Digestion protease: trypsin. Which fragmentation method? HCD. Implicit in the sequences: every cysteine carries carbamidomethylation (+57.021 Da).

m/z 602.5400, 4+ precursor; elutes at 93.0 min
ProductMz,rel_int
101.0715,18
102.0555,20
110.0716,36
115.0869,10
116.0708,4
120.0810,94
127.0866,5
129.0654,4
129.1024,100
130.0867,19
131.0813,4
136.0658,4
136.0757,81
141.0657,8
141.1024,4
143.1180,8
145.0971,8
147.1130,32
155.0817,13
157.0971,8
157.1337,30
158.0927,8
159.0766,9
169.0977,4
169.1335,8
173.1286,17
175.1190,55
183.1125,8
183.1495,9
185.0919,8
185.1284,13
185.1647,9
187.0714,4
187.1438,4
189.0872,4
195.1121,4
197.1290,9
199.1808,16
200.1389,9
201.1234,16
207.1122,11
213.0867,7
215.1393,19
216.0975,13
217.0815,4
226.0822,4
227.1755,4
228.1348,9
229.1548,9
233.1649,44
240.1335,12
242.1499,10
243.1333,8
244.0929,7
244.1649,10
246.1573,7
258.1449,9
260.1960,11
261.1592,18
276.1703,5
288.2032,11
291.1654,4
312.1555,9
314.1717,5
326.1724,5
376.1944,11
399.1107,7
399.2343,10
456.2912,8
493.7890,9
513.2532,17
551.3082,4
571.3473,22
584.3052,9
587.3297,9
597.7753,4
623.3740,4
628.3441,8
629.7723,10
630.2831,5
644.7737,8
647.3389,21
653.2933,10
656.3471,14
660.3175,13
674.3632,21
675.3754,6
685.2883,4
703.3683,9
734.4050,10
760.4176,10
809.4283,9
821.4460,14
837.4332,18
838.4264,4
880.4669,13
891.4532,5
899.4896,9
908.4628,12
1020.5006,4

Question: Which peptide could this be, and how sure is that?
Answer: RVSIMSYALQAEM(ox)NHFHSNR (99%)

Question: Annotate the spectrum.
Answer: 101.0715 = immonium Q, 102.0555 = immonium E, 110.0716 = immonium H, 120.0810 = b2-NH3 2+, 136.0757 = immonium Y, 158.0927 = y1-NH3, 175.1190 = y1, 376.1944 = y3, 456.2912 = b4, 513.2532 = y4, 587.3297 = b5, 597.7753 = y10-CH4SO 2+, 629.7723 = y10 2+, 656.3471 = b6-H2O, 660.3175 = y5, 674.3632 = b6, 685.2883 = y11-NH3 2+, 809.4283 = a7, 837.4332 = b7, 880.4669 = a8, 908.4628 = b8

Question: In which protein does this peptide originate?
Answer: Sorting nexin-9 (SNX9, Q9Y5X1), residues 540 to 559.

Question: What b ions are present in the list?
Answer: b4, b5, b6, b7 and b8.